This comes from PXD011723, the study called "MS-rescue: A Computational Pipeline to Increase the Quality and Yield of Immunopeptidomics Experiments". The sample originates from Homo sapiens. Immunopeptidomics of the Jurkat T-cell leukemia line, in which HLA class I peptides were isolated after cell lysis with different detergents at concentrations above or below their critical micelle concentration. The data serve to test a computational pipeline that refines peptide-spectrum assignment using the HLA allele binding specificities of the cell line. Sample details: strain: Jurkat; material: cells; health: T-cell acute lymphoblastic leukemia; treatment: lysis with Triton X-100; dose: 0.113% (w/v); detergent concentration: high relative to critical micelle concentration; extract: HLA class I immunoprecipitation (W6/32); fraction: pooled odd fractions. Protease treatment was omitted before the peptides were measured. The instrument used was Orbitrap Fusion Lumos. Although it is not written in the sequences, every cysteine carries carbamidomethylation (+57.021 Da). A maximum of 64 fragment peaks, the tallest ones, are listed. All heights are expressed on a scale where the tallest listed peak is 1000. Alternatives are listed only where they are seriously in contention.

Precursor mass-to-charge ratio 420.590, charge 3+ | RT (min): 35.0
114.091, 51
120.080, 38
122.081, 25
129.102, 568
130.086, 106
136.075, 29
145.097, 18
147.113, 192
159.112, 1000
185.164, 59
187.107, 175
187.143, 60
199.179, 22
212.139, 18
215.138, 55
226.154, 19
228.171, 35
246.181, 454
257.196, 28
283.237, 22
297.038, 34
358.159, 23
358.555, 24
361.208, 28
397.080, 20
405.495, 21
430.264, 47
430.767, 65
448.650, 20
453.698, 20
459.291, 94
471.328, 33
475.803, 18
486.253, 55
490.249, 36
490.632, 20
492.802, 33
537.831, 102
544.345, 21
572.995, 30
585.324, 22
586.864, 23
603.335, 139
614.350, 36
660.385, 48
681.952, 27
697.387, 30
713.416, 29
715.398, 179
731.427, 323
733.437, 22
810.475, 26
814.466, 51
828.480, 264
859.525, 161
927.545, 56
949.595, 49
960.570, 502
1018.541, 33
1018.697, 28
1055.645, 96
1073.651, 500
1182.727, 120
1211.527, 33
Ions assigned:
147.113  y1+ +K
246.181  y2+ +V
361.208  y3+ +D
490.249  y4+ +E
603.335  y5+ +L
731.427  y6+ +K
859.525  y7+ +K
430.264  y7++
960.570  y8+ +T
1073.651  y9+ +I
358.555  y9+++
586.864  y10++ +V
187.107  b2+ +SV
129.102  y1-H2O+
130.086  y1-NH3+
228.171  y2-H2O+
585.324  y5-H2O+
713.416  y6-H2O+
1055.645  y9-H2O+
159.112  a2+
187.143  internal IT-CO
215.138  internal IT
257.196  internal KK
358.159  internal LED
471.328  internal ITKK
486.253  internal KLED
Interpretation: SVITKKLEDVK
Assignment confidence: confident
PTMs: none
Formula: C56H102N14O18
Source protein: Tumor protein D52 (TPD52, P55327)
Position in protein: 159-169